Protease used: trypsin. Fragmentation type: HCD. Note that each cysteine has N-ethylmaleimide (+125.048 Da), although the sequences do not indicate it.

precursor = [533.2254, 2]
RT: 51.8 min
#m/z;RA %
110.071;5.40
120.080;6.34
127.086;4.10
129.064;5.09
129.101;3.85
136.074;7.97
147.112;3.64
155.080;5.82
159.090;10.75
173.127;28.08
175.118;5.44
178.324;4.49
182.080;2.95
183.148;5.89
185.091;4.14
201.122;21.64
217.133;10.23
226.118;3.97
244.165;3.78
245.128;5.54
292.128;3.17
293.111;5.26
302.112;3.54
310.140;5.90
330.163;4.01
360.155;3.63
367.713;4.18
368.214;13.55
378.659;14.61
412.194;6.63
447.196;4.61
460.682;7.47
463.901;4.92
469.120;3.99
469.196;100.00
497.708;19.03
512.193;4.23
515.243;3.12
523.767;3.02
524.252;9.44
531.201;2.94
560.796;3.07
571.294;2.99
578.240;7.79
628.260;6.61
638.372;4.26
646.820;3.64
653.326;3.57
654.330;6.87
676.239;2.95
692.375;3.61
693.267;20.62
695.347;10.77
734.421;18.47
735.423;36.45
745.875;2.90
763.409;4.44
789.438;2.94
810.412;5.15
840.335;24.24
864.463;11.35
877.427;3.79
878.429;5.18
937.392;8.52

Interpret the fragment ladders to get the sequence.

Given a precursor m/z of 533.2254 and a charge of 2+, the neutral mass equals 1064.436 Da.

y-ion ladder, read starting at the C-terminus, from H2O plus a proton (19.018):
y1 182.080: +163.062 = Y
y2 310.140: +128.060 = Q
y3 447.196: +137.056 = H
y4 578.240: +131.044 = M
y5 693.267: +115.027 = D
y6 840.335: +147.068 = F
y7 937.392: +97.057 = P
What remains between the final y ion and the whole peptide (MH+)? 128.05 = possibly Q, or A + G (order not shown)

b ladder as read from the N-terminus, with a proton (1.007) as the base:
b? 129.064: +128.057 = possibly Q, or A + G (order not shown)
b? 226.118: +97.054 = P

Together the steps give [gap 128.057]PFDMHQY, with each open stretch written as its mass.

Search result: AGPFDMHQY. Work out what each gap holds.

128.057 = AG (calculated 128.059)
Total: 1064.439 Da calculated, 1064.436 Da from the precursor.

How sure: near certain
Peak annotations: 110.071 = imm H, 120.080 = imm F, 127.086 = internal GP-CO, 129.064 = b2, 136.074 = imm Y, 155.080 = internal GP, 182.080 = y1, 217.133 = internal PF-CO, 226.118 = b3, 245.128 = internal PF, 292.128 = y2-H2O, 293.111 = y2-NH3, 310.140 = y2, 360.155 = internal PFD, 378.659 = b7++, 447.196 = y3, 460.682 = y7-NH3++, 469.196 = y7++, 497.708 = y8++, 512.193 = internal DMHQ, 531.201 = internal FDMH, 578.240 = y4, 676.239 = y5-NH3, 693.267 = y5, 840.335 = y6, 937.392 = y7